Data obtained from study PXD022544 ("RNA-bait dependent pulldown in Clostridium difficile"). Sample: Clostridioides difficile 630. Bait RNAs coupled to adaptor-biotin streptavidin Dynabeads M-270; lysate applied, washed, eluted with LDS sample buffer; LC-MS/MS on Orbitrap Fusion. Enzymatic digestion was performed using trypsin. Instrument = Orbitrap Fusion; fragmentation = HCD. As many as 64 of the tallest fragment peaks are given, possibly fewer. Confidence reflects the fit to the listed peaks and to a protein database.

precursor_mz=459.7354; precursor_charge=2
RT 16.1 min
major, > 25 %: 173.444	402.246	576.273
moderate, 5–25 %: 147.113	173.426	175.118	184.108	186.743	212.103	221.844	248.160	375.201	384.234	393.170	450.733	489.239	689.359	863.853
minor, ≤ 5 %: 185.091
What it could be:
1. QTLSNAER (confident, 99%)
Mods: none
Calculated mass: 917.4567 Da
Error: -0.4 ppm
Measured neutral mass: 917.456 Da
Stretches of unproven order: Q1-T2, A6-E7
Peak labels: y1 (175.118); y3 (375.201); y4 (489.239); y5 (576.273); y6 (689.359); b2-H2O (212.103); precursor-H2O 2+ (450.733)